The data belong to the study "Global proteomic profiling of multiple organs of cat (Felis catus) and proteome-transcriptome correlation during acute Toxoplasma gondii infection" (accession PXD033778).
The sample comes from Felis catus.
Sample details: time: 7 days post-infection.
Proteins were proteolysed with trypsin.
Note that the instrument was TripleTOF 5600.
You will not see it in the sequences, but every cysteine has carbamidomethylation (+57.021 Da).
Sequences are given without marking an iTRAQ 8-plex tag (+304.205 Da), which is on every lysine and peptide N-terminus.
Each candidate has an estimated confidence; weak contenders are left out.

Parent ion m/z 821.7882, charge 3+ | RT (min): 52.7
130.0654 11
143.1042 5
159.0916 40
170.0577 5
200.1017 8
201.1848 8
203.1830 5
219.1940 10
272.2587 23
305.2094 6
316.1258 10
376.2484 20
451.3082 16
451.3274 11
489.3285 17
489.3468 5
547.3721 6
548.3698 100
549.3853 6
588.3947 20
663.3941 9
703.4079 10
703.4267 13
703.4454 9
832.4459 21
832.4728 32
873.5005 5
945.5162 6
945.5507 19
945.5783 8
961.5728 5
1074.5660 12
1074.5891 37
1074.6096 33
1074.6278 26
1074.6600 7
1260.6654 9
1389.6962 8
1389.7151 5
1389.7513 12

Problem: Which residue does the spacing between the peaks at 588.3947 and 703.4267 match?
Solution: A residue mass of 115.0269, that of aspartate (D), matches the observed gap of 115.0320.

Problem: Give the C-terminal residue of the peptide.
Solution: Lysine (K).

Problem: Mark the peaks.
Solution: 548.3698 = y2+ | 663.3941 = y3+ | 961.5728 = y6+ | 1074.6600 = y7+ | 1389.7513 = y9+ | 376.2484 = b1+ | 489.3285 = b2+ | 588.3947 = b3+ | 703.4267 = b4+ | 832.4728 = b5+ | 945.5507 = b6+ | 1074.5891 = b7+ | 1260.6654 = b8+ | 1389.7151 = b9+ | 873.5005 = y5-NH3+ | 200.1017 = internal AQ | 316.1258 = internal EW | 159.0916 = imm(W) | 305.2094 = cleaved tag

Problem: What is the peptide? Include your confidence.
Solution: ALVDELEWEIAQVDPK (confidence 0.99)